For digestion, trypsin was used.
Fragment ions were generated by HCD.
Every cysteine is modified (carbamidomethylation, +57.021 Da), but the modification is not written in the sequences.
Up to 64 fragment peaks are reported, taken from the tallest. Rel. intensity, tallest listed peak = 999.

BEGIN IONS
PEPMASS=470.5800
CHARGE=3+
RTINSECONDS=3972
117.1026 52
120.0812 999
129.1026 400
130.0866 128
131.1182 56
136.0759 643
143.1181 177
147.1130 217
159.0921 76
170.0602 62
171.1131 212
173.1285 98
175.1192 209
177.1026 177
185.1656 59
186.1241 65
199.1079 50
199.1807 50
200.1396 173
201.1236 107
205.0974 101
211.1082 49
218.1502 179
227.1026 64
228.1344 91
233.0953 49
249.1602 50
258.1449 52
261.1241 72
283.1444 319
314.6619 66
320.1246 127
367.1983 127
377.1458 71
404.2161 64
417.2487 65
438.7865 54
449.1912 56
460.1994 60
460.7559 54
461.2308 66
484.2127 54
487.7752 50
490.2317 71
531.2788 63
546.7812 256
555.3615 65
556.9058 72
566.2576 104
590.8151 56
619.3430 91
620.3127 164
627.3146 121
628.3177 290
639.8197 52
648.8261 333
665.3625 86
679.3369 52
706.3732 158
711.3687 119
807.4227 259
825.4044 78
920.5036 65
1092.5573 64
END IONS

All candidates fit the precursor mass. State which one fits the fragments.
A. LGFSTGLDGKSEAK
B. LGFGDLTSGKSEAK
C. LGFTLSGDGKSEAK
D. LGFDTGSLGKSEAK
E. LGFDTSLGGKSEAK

Choose B, LGFGDLTSGKSEAK.

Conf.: confident
Peak annotations:
immonium F 120.0812
y1-H2O 129.1026
y1-NH3 130.0866
a2 143.1181
y1 147.1130
b2 171.1131
internal-GF-CO 177.1026
internal-GK 186.1241
y2-H2O 200.1396
y2-NH3 201.1236
internal-GF 205.0974
y2 218.1502
internal-FGD 320.1246
internal-GFGD 377.1458
y8^2 404.2161
y9^2 460.7559
b5 490.2317
y11^2 546.7812
y6 619.3430
y12^2 620.3127
y13-H2O^2 639.8197
y13^2 648.8261
y7 706.3732
y8 807.4227
y9 920.5036
y11 1092.5573